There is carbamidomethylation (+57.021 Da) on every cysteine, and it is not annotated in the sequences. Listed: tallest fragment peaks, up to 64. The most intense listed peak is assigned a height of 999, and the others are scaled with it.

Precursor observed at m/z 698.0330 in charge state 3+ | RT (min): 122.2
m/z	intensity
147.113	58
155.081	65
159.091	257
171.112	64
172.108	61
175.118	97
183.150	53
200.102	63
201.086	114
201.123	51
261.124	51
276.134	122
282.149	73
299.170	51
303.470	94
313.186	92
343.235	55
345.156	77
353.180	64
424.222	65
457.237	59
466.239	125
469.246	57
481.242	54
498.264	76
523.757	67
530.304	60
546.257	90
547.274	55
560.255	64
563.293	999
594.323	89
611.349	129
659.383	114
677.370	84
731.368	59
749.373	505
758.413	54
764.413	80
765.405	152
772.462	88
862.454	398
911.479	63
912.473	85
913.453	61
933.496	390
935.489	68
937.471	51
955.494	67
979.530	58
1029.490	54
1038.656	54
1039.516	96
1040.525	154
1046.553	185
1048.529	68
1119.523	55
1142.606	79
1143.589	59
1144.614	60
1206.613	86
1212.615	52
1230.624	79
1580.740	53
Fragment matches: 563.29 y5, 749.37 y6, 862.45 y7, 933.50 y8, 159.09 immonium W, 611.35 b7, 466.24 y4, 276.13 internal-FQ, 175.12 y1, 313.19 b3, 594.32 b7-NH3, 1206.61 y10, 1230.62 b12, 345.16 internal-CLA, 498.26 b6, 282.15 y5^2+, 155.08 internal-PG, 424.22 b5-NH3, 171.11 internal-IG, 353.18 b4-NH3, 200.10 b2, 172.11 a2, 758.41 b8, 481.24 b6-NH3, 1212.62 b12-H2O, 299.17 internal-IGAG
Candidates:
#1 QAIGAGLFQCLALWPGFSR: very strong, 99%
Mods: only the fixed ones
Formula: C97H146N26O24S
Explained intensity: 59%
Bond coverage: 12 of 18
From protein: Undecaprenyl-diphosphatase (uppP, A0ABM5M0N4)
Organism: Bacillus atrophaeus
Order not fixed by the main ion series: Q1-A2, G4-G6, C10-L11, G16-S18

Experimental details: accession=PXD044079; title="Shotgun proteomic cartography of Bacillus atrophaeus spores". The origin of the sample is Bacillus atrophaeus ATCC 9372. Experimental condition: strain: ATCC 9372; material: spores; extract: SDS-PAGE single band, trypsin digest. The sample was digested using trypsin. Spectra from Q Exactive HF.